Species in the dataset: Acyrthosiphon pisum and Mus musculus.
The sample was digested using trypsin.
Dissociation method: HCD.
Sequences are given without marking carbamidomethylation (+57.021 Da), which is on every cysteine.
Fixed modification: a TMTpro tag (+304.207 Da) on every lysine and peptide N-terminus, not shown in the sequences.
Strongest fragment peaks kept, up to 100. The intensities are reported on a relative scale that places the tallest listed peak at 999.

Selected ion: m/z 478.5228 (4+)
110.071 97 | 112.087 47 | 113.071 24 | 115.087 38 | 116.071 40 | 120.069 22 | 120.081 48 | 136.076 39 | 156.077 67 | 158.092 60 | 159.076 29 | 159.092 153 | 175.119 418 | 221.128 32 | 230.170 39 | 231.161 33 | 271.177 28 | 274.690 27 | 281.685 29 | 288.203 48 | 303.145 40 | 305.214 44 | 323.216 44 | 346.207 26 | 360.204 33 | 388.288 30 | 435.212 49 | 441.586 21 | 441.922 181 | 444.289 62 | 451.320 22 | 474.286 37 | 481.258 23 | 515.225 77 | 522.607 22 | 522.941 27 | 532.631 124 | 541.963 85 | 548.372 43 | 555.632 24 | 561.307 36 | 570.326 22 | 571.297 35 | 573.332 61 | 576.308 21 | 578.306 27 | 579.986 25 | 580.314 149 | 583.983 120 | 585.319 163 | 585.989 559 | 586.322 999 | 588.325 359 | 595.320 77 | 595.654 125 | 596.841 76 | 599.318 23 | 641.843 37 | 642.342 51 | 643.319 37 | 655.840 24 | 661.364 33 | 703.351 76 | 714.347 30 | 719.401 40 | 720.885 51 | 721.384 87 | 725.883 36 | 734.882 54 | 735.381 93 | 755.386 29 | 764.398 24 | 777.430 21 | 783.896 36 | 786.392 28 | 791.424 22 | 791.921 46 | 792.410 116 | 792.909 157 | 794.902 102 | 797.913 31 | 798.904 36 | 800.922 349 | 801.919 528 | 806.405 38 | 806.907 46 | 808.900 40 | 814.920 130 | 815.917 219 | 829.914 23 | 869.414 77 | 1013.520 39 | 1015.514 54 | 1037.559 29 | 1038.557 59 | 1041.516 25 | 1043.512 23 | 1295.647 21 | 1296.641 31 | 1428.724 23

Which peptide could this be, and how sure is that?
REEGKDNWIR
Conf.: high

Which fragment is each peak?
immonium R-NH3 at 112.087; y(1)-NH3 at 158.092; immonium W at 159.092; y(1) at 175.119; b(1)++ at 231.161; y(2)-NH3 at 271.177; y(2) at 288.203; tag ion at 305.214; b(3)++ at 360.204; b(6)+++ at 441.922; y(3) at 474.286; b(8)+++ at 541.963; y(4)-NH3 at 571.297; b(2)-NH3 at 573.332; y(4) at 588.325; y(7)++ at 596.841; y(8)++ at 661.364; y(5) at 703.351; b(3) at 719.401; y(9)++ at 725.883